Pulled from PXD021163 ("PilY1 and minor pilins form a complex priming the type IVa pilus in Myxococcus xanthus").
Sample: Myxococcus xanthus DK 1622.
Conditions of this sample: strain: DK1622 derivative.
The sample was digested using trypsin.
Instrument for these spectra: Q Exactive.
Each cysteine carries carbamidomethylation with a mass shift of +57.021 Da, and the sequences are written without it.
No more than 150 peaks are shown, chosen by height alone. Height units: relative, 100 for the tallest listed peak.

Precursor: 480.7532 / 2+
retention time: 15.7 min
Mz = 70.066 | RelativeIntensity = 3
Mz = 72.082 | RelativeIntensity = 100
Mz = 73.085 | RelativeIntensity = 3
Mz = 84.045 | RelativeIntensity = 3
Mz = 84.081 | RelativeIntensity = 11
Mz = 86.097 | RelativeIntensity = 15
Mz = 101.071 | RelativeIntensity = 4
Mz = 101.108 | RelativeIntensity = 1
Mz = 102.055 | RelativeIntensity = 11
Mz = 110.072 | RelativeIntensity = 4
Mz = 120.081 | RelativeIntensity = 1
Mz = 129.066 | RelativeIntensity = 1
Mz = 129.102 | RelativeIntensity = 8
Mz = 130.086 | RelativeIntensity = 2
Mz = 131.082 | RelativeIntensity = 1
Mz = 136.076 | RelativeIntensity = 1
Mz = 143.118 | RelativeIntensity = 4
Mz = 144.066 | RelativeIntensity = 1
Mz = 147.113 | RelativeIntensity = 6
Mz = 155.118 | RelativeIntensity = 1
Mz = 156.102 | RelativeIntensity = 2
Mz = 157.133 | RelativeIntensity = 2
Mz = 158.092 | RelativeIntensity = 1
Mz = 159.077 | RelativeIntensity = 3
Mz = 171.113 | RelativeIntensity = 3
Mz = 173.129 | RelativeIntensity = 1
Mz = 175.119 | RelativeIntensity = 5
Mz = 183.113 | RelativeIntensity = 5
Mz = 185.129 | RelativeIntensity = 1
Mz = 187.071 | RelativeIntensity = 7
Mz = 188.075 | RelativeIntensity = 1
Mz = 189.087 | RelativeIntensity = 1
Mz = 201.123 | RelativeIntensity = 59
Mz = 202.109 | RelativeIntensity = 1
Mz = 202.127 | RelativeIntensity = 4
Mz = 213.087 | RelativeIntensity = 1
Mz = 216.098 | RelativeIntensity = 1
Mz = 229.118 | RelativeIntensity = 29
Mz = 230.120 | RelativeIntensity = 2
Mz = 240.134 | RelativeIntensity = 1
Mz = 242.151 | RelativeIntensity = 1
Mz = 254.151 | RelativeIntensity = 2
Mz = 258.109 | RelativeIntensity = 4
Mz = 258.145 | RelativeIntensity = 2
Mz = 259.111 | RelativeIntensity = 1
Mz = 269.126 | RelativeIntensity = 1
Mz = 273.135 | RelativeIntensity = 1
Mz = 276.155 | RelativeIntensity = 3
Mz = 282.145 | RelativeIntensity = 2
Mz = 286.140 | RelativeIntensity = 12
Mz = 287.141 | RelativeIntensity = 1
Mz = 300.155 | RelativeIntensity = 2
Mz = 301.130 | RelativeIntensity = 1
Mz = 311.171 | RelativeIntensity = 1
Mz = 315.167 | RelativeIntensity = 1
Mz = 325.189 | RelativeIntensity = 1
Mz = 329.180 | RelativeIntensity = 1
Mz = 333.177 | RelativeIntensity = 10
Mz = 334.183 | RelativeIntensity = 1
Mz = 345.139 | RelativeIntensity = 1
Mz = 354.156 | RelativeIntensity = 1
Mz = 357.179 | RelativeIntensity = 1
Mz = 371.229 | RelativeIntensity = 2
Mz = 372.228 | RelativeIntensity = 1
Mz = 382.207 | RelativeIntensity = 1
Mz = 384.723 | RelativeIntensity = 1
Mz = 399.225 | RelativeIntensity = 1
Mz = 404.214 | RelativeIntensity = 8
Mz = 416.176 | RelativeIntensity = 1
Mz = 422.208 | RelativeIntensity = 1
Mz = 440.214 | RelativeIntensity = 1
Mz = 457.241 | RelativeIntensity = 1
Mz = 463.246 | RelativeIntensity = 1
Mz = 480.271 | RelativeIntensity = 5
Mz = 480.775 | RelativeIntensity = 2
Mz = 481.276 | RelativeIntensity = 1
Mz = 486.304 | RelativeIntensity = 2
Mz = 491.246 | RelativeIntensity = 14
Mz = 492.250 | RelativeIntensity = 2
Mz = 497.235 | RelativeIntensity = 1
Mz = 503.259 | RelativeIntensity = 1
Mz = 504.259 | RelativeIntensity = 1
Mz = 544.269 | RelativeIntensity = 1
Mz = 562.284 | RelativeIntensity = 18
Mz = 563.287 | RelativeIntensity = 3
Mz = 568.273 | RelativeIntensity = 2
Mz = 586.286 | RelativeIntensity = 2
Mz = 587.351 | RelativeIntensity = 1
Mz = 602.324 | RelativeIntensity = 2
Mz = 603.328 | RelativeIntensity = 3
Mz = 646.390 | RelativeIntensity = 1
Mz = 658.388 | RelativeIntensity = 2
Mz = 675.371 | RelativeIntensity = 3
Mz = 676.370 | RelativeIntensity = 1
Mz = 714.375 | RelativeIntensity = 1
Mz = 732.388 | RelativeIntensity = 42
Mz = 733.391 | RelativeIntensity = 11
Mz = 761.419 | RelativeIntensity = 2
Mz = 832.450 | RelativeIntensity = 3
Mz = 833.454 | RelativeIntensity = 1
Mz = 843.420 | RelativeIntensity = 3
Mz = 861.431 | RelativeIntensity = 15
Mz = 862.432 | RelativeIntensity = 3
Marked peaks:
147.11 → y1
276.16 → y2
333.18 → y3
404.21 → y4
491.25 → y5
562.28 → y6
675.37 → y7
732.39 → y8
861.43 → y9
229.12 → b2
286.14 → b3
399.23 → b4
129.10 → y1-H2O
130.09 → y1-NH3
315.17 → y3-H2O
544.27 → y6-H2O
273.14 → y6-NH3^2
329.18 → y7-H2O^2
714.38 → y8-H2O
843.42 → y9-H2O
201.12 → a2
258.15 → a3
371.23 → a4
101.07 → AG-CO internal
129.07 → AG internal
131.08 → AS-CO internal
143.12 → GL-CO internal
157.13 → LA-CO internal
159.08 → AS internal
171.11 → GL internal
185.13 → LA internal
187.07 → EG internal
216.10 → SAG internal
242.15 → GLA internal
258.11 → AGE internal
282.15 → EGL-H2O internal
300.16 → EGL internal
345.14 → SAGE internal
72.08 → immonium V
84.05 → immonium E-H2O
84.08 → immonium K-NH3
86.10 → immonium L/I
101.11 → immonium K
102.06 → immonium E
73.09 → immonium V isotope
188.08 → EG internal isotope
202.13 → a2 isotope
230.12 → b2 isotope
259.11 → AGE internal isotope
287.14 → b3 isotope
334.18 → y3 isotope
492.25 → y5 isotope
563.29 → y6 isotope
676.37 → y7 isotope
733.39 → y8 isotope
862.43 → y9 isotope
Candidate: VEGLASAGEK (0.99)
Modified residues: none; Chemical formula: C40H69N11O16; Monoisotopic mass: 959.4924 Da; Precursor mass error: -0.5 ppm; Intensity explained: 87%; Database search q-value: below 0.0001; Measured neutral mass: 959.492 Da; Order not shown by the fragments: none